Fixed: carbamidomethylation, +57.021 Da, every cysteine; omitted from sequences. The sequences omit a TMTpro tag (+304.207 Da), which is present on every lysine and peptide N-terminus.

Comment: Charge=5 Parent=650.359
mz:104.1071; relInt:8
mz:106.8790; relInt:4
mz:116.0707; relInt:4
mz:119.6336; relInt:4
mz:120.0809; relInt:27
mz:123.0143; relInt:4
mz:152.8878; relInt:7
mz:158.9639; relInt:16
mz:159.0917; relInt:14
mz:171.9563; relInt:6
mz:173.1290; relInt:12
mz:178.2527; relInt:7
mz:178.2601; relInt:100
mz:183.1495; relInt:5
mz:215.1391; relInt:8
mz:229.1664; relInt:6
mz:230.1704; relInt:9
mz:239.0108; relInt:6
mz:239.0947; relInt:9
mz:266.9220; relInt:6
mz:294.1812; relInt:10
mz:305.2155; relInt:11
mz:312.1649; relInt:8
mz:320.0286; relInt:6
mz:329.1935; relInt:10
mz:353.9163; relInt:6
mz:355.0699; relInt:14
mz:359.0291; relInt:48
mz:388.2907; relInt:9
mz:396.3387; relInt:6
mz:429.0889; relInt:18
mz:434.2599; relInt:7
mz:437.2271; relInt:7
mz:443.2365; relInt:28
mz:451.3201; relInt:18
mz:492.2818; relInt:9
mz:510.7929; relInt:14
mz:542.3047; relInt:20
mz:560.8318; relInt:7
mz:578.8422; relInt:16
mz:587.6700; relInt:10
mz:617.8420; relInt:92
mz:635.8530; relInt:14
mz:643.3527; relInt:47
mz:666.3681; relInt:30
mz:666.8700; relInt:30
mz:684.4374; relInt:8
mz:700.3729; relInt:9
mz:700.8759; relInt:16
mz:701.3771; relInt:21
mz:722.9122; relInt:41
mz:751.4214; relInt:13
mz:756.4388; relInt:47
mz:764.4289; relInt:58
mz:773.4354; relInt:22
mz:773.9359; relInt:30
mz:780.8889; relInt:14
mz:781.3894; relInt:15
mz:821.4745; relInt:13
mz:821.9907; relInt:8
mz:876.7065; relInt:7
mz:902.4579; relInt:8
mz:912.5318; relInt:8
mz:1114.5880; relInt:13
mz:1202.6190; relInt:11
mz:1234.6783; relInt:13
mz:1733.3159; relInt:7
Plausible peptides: {"YRIPADVDPLTITSSLSSDGVLTVNGPR": "high"}
Chemical formula: C136[13C]7H236N36[15N]2O47; Calculated mass: 3246.7421 Da; Share of listed intensity explained: 48%; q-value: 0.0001; From protein: Alpha-crystallin B chain (Cryab, P23927); Position in protein: 122-149; Species: Mus musculus; Precursor neutral mass: 3246.759 Da; Order taken from the database: Y1-D6, V7-D8, I12-S14, S15-S17, S18-D19, G20-V21, G26-R28
Fragment ions: int LT (215.1391); tag ion (305.2155); y3-NH3 (312.1649); y3 (329.1935); y4 (443.2365); b6²⁺ (510.7929); y5 (542.3047); b8²⁺ (617.8420); y6 (643.3527); b9²⁺ (666.3681); b9²⁺+i (666.8700); y14²⁺ (701.3771); b10²⁺ (722.9122); y7 (756.4388); b11-H2O²⁺ (764.4289); b11²⁺ (773.4354); b11²⁺+i (773.9359); y9 (912.5318); y11 (1114.5880); b8 (1234.6783)

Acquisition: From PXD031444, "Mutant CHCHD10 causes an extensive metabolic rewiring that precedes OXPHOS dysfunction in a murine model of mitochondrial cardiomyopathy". The sample analysed here came from Mus musculus. Conditions of this sample: material: heart. Cleaved with trypsin. The instrument in this experiment was Orbitrap Fusion Lumos; ions were fragmented by HCD.